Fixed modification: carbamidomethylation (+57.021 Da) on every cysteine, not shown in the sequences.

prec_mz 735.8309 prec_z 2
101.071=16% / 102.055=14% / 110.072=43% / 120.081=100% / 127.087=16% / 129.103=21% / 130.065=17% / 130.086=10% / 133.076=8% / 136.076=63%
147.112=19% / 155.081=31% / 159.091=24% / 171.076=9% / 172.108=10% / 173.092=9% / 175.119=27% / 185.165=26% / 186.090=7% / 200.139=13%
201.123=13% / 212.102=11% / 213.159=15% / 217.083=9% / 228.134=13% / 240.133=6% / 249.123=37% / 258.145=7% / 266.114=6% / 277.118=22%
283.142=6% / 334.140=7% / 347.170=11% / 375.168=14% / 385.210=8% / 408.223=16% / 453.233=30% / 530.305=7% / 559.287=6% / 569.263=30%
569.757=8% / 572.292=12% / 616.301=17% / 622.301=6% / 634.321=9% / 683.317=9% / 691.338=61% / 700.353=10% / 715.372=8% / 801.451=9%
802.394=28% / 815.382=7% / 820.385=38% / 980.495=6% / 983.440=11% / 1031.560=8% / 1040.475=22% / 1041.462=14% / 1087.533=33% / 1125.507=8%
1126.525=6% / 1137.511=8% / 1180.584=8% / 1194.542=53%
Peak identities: 147.112 y1; 408.223 y4; 634.321 y6; 691.338 y7; 820.385 y8; 983.440 y9; 1040.475 y10; 1137.511 y11; 569.263 y11^2; 1194.542 y12; 277.118 b2; 334.140 b3; 129.103 y1-H2O; 130.086 y1-NH3; 616.301 y6-H2O; 249.123 a2; 127.087 internal GP-CO; 155.081 internal GP; 212.102 internal GPG; 375.168 internal GPGY; 102.055 imm. E; 120.081 imm. F; 136.076 imm. Y
Leading candidate: FEGPGYEGPEGGFK (firm)
Molecular formula: C68H91N15O22; Monoisotopic mass: 1469.6463 Da; Mass error: +0.6 ppm; Matched intensity: 54%; Backbone bonds with an ion: 9 of 13; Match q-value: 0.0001; Measured neutral mass: 1469.647 Da

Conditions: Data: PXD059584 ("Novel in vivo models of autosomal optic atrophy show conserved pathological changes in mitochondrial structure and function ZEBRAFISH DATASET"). The sample was prepared from Danio rerio. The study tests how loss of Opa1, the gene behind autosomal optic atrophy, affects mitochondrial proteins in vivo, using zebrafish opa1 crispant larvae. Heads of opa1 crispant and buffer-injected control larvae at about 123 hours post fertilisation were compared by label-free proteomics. Digest: trypsin. Instrument for these spectra: Q Exactive. Processing: isotope clusters collapsed and converted to charge 1; other peaks left as measured.